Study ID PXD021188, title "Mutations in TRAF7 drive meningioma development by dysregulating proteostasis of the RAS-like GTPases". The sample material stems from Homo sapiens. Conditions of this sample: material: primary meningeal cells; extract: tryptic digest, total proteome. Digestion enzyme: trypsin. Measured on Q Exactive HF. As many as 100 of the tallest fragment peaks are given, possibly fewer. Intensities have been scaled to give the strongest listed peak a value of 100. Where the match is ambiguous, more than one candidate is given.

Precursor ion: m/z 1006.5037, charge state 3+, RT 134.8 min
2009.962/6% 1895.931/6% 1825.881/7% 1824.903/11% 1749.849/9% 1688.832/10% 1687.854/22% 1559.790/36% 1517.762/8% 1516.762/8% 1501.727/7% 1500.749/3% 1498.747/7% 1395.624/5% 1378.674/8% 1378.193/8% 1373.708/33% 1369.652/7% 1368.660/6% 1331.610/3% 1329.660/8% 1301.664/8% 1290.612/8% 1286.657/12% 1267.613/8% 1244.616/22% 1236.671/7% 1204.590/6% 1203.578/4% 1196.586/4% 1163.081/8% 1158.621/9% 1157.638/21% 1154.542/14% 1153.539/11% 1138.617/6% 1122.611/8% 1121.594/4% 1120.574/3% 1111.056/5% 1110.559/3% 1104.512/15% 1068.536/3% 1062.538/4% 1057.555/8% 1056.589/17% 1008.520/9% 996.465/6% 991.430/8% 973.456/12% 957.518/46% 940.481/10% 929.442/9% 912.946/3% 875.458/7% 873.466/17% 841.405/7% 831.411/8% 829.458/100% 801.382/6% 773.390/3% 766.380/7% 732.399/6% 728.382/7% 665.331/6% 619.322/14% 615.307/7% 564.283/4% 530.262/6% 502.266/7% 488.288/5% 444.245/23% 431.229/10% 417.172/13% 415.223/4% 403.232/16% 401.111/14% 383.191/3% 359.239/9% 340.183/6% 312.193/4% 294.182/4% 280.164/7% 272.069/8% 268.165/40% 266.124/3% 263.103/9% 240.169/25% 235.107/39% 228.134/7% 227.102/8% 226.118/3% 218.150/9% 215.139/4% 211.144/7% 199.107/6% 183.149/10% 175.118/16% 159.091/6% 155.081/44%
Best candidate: DFPGIYTTINAHQWSETVQPIMEALR
Conf.: secure
Elemental formula: C136H205N35O41S
Precursor error: +4.6 ppm
Explained intensity: 57%
Source protein: COP9 signalosome complex subunit 8 (COPS8, Q99627)
Precursor neutral mass: 3016.489 Da
Ions assigned:
- y1 +R, 175.118
- y3 +AL, 359.239
- y4 +E, 488.288
- y5 +M, 619.322
- y6 +I, 732.399
- y7 +P, 829.458
- y8 +Q, 957.518
- y9 +V, 1056.589
- y10 +T, 1157.638
- y11 +E, 1286.657
- y12 +S, 1373.708
- y13 +W, 1559.790
- y14 +Q, 1687.854
- y15 +H, 1824.903
- y15²⁺, 912.946
- y16 +A, 1895.931
- y17 +N, 2009.962
- y20²⁺ +TTI, 1163.081
- y21²⁺ +Y, 1244.616
- y23²⁺ +GI, 1329.660
- y24²⁺ +P, 1378.193
- b2 +DF, 263.103
- b4 +PG, 417.172
- b5 +I, 530.262
- b9, 1008.520
- y8-NH3, 940.481
- a2, 235.107
- a5, 502.266
- int(PG), 155.081
- int(PI-CO), 183.149
- int(PI), 211.144
- int(TI), 215.139
- int(QP), 226.118
- int(IN), 228.134
- int(HQ), 266.124
- int(PGI), 268.165
- int(PGIY), 431.229
- immonium W, 159.091